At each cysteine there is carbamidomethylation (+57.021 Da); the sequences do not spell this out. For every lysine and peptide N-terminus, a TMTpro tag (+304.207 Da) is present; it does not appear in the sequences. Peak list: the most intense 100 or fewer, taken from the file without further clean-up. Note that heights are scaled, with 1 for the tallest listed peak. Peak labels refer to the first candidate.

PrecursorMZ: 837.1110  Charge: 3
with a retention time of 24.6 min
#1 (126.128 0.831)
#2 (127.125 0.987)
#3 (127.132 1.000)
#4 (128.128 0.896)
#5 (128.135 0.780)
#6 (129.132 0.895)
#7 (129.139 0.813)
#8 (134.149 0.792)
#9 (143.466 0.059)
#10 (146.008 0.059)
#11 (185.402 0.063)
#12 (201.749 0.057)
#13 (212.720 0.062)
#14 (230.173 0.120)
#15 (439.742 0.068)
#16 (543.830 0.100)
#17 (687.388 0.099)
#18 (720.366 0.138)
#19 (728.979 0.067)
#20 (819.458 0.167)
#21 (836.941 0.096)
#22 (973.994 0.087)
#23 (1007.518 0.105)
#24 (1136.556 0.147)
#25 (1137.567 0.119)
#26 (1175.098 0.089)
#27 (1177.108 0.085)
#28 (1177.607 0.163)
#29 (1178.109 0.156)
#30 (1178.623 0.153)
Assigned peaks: [(126.128, "reporter ion"), (127.125, "reporter ion"), (127.132, "reporter ion"), (128.128, "reporter ion"), (128.135, "reporter ion"), (129.132, "reporter ion"), (129.139, "reporter ion"), (134.149, "reporter ion"), (543.830, "b4++"), (687.388, "b7++"), (720.366, "y7"), (973.994, "b13-NH3++"), (1007.518, "y10"), (1136.556, "y11"), (1137.567, "y11 isotope")]
Possible sequences:
* EKGYATDESTVSSVQGSR, probability 0.60
* anything else, probability 0.40
Precursor neutral mass: 2508.311 Da

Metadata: The sample derives from Mus musculus. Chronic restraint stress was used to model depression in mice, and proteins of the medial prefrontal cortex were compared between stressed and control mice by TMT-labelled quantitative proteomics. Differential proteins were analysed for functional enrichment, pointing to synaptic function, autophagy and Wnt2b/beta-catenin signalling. Sample conditions: material: medial prefrontal cortex. The sample was digested using trypsin. Acquisition was done on Orbitrap Fusion Lumos.